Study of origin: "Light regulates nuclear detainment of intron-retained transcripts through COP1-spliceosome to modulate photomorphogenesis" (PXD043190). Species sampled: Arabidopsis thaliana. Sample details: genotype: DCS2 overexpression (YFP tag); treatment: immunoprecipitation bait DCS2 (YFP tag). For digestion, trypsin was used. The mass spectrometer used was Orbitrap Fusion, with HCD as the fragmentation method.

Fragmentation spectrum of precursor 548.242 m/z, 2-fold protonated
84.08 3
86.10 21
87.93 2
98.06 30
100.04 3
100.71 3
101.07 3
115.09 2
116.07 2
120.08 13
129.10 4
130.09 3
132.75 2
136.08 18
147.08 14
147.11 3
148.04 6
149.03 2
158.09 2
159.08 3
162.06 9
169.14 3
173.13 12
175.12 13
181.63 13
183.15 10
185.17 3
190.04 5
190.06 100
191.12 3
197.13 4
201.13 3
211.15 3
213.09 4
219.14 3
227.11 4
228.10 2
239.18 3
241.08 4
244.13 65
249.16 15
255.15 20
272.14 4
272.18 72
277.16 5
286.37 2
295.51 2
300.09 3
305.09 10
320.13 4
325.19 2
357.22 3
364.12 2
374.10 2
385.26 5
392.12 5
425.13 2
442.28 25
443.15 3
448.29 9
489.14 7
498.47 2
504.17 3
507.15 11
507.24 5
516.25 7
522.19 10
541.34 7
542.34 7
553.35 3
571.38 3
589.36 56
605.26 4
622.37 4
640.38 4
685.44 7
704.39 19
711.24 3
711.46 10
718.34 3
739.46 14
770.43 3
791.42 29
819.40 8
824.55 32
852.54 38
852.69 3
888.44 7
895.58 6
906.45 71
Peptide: [+42.0106]-M[+15.9949]DSDFGIPR (firm, 99%)
Modified residues: acetylation on the N-terminus and oxidation on M1 | Elemental formula: C46H70N12O17S | Calculated monoisotopic mass: 1094.4703 Da | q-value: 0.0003
Interpreted peaks: 86.10 (Imm-L/I), 120.08 (Imm-F), 158.09 (y1-NH3), 162.06 (a1), 175.12 (y1), 183.15 (internal-IP-CO), 190.06 (b1), 211.15 (internal-IP), 241.08 (b2-CH4SO), 255.15 (y2-NH3), 272.18 (y2), 305.09 (b2), 320.13 (internal-DFG), 364.12 (a3), 374.10 (b3-H2O), 385.26 (y3), 392.12 (b3), 442.28 (y4), 443.15 (b4-CH4SO), 489.14 (b4-H2O), 507.15 (b4), 516.25 (p-CH4SO 2+), 589.36 (y5), 704.39 (y6), 711.24 (b6), 791.42 (y7), 888.44 (y8-H2O), 906.45 (y8)